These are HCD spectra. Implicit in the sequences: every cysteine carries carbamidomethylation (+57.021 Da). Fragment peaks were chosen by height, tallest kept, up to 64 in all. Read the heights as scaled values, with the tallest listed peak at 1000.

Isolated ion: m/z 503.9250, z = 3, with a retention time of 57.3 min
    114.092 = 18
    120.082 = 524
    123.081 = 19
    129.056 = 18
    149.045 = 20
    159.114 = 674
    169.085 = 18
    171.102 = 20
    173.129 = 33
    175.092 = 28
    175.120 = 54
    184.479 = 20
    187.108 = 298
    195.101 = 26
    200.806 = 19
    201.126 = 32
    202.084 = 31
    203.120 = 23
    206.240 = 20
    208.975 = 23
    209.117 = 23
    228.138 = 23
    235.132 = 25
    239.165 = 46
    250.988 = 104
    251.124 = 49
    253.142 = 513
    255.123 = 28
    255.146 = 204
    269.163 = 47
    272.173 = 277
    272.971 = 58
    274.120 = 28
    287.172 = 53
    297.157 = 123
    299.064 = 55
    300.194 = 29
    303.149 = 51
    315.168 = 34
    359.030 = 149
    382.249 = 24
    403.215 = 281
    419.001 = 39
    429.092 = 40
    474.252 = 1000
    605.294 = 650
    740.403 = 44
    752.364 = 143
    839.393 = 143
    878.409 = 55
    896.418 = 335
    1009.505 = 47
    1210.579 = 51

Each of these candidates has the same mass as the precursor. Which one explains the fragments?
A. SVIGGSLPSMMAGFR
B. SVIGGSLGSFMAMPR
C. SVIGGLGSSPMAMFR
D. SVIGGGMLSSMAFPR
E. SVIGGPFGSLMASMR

B.

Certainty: confident, 99%
Peak annotations:
175.120  y1
272.173  y2
403.215  y3
474.252  y4
605.294  y5
303.149  y5++
752.364  y6
839.393  y7
896.418  y8
1009.505  y9
1210.579  y12
187.108  b2
300.194  b3
255.146  y2-NH3
878.409  y8-H2O
740.403  b9-H2O
159.114  a2
173.129  internal-SL-CO
201.126  internal-SL
202.084  internal-GGS
228.138  internal-IGG
315.168  internal-IGGS
120.082  imm(F)